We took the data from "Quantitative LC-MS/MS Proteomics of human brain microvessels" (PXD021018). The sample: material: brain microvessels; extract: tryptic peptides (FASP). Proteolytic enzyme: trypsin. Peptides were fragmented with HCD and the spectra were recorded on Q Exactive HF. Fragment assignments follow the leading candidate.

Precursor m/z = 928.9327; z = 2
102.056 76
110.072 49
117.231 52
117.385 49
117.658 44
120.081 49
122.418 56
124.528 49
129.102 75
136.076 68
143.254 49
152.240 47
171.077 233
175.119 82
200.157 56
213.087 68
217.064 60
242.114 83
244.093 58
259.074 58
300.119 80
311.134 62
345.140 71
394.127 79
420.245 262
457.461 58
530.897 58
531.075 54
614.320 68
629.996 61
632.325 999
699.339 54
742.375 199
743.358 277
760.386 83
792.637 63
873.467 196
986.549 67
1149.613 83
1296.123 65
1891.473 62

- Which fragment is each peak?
  632.325: y6 | 743.358: y7-17 | 420.245: y4 | 742.375: y7-18 | 873.467: y8 | 760.386: y7 | 1149.613: y10 | 300.119: internal PDS | 102.056: immonium E | 129.102: y1-18 | 345.140: b4 | 213.087: internal PD | 136.076: immonium Y | 614.320: y6-18 | 986.549: y9 | 244.093: b3

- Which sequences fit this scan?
  1) GGETSEM[Oxidation]YLIQPDSSVK, almost certain, 99%

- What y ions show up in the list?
  y4, y6, y7, y8, y9 and y10.